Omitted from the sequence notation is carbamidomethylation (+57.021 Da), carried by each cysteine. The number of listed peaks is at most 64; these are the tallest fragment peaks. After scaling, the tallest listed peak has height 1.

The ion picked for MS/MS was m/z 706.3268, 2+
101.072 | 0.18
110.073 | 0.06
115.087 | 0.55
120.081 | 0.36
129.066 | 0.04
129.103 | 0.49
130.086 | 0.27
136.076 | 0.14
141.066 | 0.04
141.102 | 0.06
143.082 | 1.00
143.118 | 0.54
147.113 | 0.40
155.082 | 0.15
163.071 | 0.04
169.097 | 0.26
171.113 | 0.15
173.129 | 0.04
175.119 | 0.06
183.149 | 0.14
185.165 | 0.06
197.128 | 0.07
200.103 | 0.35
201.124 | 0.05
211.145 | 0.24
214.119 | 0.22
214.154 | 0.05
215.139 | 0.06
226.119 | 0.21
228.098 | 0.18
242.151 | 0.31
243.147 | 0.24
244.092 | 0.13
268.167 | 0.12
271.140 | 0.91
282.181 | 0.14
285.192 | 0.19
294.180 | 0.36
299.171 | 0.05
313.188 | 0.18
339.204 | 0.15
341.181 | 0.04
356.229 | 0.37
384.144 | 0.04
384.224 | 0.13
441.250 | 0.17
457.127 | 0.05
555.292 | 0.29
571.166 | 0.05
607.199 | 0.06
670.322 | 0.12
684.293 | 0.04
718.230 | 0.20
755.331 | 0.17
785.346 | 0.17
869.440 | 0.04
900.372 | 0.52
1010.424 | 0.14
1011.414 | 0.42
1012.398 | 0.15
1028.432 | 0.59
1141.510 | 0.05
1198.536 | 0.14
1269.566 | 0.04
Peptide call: AAAGIQDDDNFFK
ID confidence: 99%
Alternatives: -
Error: -1.8 ppm; Intensity explained: 75%; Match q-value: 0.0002; Observed mass: 1410.639 Da; Order not fixed by the main ion series: none
Fragment ions: y1 at 147.11, y2 at 294.18, y3 at 441.25, y4 at 555.29, y5 at 670.32, y6 at 785.35, y7 at 900.37, y8 at 1028.43, y9 at 1141.51, y10 at 1198.54, y11 at 1269.57, b2 at 143.08, b3 at 214.12, b4 at 271.14, b5 at 384.22, y1-H2O at 129.10, y1-NH3 at 130.09, y8-H2O at 1010.42, y8-NH3 at 1011.41, a2 at 115.09, a4 at 243.15, a5 at 356.23, int(AG) at 129.07, int(GI-CO) at 143.12, int(GI) at 171.11, int(AAG) at 200.10, int(IQ-CO) at 214.15, int(IQ) at 242.15, int(QD) at 244.09, int(GIQ) at 299.17, int(AAGI) at 313.19, immonium Q at 101.07, immonium F at 120.08

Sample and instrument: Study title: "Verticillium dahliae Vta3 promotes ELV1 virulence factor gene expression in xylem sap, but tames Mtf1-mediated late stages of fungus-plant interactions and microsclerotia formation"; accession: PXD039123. Material from Verticillium dahliae JR2 was analysed. Enzymatic digestion was performed using trypsin. The instrument in this experiment was Q Exactive HF. The software merged each recognised isotope cluster into one peak at charge 1.